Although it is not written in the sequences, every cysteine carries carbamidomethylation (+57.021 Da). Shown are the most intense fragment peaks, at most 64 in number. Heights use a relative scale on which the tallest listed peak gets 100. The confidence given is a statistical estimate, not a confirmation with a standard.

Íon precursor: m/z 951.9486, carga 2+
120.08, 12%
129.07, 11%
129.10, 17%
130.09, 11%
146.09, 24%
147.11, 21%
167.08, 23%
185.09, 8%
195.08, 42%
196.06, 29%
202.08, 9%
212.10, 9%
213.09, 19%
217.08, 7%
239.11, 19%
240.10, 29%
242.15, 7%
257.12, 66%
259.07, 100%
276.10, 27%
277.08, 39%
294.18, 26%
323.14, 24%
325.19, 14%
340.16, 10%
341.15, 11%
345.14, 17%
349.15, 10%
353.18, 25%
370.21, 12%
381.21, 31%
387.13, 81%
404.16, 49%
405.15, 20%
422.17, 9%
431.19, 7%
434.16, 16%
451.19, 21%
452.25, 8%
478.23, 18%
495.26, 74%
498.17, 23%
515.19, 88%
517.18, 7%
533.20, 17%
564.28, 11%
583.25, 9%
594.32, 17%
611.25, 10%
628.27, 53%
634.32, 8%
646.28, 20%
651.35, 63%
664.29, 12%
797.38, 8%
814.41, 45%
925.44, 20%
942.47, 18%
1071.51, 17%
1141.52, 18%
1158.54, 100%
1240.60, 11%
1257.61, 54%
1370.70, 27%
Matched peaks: 120.08 [imm(F)], 129.10 [y1-H2O], 130.09 [y1-NH3], 147.11 [y1], 202.08 [internal NS], 213.09 [b2-CH4SO], 217.08 [internal SE], 242.15 [internal QL], 257.12 [internal QQ], 259.07 [b2-H2O], 276.10 [internal M[Oxidation]Q], 277.08 [b2], 294.18 [y2], 341.15 [b3-CH4SO], 345.14 [internal SEQ], 349.15 [internal QYG], 370.21 [internal QQL], 381.21 [y3], 387.13 [b3-H2O], 404.16 [internal M[Oxidation]QQ], 478.23 [y4-NH3], 495.26 [y4], 515.19 [b4-H2O], 533.20 [b4], 594.32 [y5], 628.27 [b5-H2O], 634.32 [y6-NH3], 646.28 [b5], 651.35 [y6], 797.38 [y7-NH3], 814.41 [y7], 925.44 [y8-NH3], 942.47 [y8], 1071.51 [y9], 1141.52 [y10-NH3], 1158.54 [y10], 1240.60 [y11-NH3], 1257.61 [y11], 1370.70 [y12]
Assignment: EM[Oxidation]QQLVSEQYGVNSFK [99%]
Modified residues: oxidation on M2; Molecular formula: C82H127N21O29S; Calculated mass: 1901.8829 Da; Precursor error: -0.1 ppm; Bonds covered: 13 of 15; Precursor neutral mass: 1901.883 Da

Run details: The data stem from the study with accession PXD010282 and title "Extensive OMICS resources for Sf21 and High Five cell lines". Species in the dataset: Spodoptera frugiperda and Trichoplusia ni. Experimental condition: strain: Sf21; material: cells; extract: tryptic peptides, high pH reversed-phase prefractionated; method: MaxQuant Andromeda peak list, HCD FTMS. The proteins underwent trypsin digestion. These are deconvoluted peaks, so an ion of higher charge, the precursor included, can appear at its 1+ m/z.